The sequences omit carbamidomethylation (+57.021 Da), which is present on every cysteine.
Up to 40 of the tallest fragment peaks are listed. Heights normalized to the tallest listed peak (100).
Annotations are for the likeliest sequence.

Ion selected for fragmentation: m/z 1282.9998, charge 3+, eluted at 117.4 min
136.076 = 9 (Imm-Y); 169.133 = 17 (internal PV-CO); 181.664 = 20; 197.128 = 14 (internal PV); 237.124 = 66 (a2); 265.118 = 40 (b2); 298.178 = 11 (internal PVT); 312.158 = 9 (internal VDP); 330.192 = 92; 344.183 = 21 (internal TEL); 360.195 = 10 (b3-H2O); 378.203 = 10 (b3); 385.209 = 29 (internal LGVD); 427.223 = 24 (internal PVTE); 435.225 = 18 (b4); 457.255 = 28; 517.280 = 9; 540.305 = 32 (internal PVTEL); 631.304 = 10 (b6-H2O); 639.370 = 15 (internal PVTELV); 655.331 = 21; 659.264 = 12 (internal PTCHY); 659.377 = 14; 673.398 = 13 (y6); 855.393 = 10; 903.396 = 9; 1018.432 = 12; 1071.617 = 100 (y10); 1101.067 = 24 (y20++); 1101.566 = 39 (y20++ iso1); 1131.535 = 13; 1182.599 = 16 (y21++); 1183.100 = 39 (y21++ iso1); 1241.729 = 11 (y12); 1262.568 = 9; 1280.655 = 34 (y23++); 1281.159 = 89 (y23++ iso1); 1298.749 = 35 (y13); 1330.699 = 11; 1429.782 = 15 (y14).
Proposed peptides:
  TYLGVDPVTELVPVYPTCHYLMGGIPTTVTGQVLR	90%
Formula: C175H276N42O51S2
Monoisotopic mass: 3845.9736 Da
Share of listed intensity explained: 75%
Backbone bonds with an ion: 11 of 34
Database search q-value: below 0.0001
From protein: Succinate dehydrogenase flavoprotein subunit (sdhA, O53370)
Order taken from the database: T1-Y2, V5-V12, P13-V14, P16-L21, G24-I25, P26-V29, T30-R35

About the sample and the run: In terms of species, the sample is from Mycobacterium tuberculosis H37Rv. The digest was prepared with trypsin. Instrument for these spectra: Orbitrap Eclipse.